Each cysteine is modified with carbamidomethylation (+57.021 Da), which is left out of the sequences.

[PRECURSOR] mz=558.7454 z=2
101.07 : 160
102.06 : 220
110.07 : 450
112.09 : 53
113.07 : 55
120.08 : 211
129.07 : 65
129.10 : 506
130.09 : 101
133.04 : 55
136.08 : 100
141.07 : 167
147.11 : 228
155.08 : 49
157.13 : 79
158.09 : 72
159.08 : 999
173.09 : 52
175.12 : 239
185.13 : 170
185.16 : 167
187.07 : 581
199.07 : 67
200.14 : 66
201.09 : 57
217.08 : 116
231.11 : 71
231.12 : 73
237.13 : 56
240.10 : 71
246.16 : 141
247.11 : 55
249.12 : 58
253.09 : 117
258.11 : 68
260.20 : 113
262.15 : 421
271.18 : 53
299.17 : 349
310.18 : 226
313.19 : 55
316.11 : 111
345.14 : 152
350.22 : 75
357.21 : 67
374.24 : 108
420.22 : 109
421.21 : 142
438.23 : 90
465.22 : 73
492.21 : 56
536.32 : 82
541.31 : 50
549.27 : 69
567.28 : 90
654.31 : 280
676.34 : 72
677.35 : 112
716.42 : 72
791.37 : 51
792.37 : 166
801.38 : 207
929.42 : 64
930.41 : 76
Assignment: DAEFSEQYK [0.99]
PTMs: none
Bond coverage: 7 of 8
Protein: ATP-dependent 6-phosphofructokinase (emp-3, Q7SI23)
Taxon: Neurospora crassa
Neutral mass: 1115.476 Da
Order not fixed by the main ion series: D1-A2
Peak assignments: 101.07 Imm-Q | 102.06 Imm-E | 120.08 Imm-F | 129.10 y1-H2O | 130.09 y1-NH3 | 136.08 Imm-Y | 147.11 y1 | 159.08 a2 | 187.07 b2 | 310.18 y2 | 316.11 b3 | 345.14 int(SEQ) | 420.22 y3-H2O | 421.21 y3-NH3 | 438.23 y3 | 492.21 int(FSEQ) | 549.27 y4-H2O | 567.28 y4 | 654.31 y5 | 801.38 y6 | 930.41 y7

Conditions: Taxon: Neurospora crassa. Digest: trypsin. The instrument used was Q Exactive.